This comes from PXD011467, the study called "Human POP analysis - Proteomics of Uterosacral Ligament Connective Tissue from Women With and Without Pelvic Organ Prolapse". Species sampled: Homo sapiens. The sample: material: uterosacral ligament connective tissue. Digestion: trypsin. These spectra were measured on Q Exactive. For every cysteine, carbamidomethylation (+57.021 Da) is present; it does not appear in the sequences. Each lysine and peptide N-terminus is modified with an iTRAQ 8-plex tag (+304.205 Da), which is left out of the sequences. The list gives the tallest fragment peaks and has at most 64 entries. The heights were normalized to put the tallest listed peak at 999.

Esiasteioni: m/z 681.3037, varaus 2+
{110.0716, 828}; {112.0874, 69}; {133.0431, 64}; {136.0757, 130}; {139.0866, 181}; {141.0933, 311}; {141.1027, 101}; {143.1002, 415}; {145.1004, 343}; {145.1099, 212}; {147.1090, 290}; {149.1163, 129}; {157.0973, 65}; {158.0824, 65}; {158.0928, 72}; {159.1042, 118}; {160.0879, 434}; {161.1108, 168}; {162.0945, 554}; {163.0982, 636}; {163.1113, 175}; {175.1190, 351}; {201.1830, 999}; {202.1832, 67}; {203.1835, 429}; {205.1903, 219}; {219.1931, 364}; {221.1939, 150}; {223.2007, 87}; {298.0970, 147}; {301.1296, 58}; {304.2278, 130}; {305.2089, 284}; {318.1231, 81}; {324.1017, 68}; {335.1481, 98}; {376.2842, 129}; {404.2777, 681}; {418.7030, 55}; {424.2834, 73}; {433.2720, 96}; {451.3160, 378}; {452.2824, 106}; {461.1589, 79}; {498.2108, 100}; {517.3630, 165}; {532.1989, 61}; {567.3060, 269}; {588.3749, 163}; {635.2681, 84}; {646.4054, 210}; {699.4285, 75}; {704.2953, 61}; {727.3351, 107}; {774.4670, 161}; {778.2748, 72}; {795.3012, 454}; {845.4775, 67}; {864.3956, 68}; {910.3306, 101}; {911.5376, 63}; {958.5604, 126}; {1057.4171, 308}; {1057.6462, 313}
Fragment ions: 175.1190 is y1 +R, 335.1481 is y2 +C, 498.2108 is y3 +Y, 635.2681 is y4 +H, 795.3012 is y5 +C, 910.3306 is y6 +D, 452.2824 is b1 +F, 567.3060 is b2 +D, 727.3351 is b3 +C, 864.3956 is b4 +H, 158.0928 is y1-NH3, 318.1231 is y2-NH3, 778.2748 is y5-NH3, 424.2834 is a1, 461.1589 is int CHY, 110.0716 is imm H, 112.0874 is imm R-NH3, 133.0431 is imm C(cam), 136.0757 is imm Y
ID: FDCHYCR (0.99)
PTMs: only the fixed ones
Molecular formula: C51[13C]7H84N17[15N]O16S2
Calculated monoisotopic mass: 1360.5959 Da
Precursor mass error: -2.3 ppm
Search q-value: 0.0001
Protein: Four and a half LIM domains protein 1 (FHL1, Q13642)
Protein positions: 5-11
Residues the ladder does not order: none